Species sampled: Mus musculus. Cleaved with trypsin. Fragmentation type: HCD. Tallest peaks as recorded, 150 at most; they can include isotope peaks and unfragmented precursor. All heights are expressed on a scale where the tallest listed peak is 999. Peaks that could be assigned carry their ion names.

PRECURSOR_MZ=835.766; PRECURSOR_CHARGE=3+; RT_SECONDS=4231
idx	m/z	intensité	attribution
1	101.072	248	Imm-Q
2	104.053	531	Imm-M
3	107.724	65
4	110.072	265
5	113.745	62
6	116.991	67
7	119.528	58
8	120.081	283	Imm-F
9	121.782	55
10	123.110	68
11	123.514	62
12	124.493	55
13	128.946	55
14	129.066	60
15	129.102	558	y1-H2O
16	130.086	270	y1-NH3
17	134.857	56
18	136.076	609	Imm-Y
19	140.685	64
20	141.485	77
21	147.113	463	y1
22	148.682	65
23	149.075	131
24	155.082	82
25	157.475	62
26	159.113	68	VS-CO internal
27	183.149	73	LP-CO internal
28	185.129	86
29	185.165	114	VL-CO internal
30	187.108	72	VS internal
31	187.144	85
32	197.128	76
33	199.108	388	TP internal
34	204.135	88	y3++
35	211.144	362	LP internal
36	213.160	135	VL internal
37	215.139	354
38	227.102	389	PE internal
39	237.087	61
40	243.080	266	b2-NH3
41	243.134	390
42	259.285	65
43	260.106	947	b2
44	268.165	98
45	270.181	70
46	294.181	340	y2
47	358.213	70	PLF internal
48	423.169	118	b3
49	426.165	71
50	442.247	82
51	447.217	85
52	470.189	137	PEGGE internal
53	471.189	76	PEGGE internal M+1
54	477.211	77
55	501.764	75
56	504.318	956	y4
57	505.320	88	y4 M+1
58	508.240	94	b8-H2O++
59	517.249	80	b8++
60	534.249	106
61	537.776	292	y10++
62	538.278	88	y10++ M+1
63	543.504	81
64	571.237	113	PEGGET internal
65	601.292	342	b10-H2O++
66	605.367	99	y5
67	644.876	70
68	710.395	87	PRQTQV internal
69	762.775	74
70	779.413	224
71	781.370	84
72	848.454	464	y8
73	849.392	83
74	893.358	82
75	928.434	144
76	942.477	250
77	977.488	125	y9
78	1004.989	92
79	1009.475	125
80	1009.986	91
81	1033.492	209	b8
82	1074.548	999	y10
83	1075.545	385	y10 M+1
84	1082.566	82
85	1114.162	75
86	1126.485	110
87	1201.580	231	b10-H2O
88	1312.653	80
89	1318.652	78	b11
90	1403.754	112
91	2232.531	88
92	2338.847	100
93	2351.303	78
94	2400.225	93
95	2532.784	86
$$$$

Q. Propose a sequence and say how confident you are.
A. MQYPRQTQVSVLPEGGETPLFK (confident)

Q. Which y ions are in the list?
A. y1, y2, y3, y4, y5, y8, y9 and y10.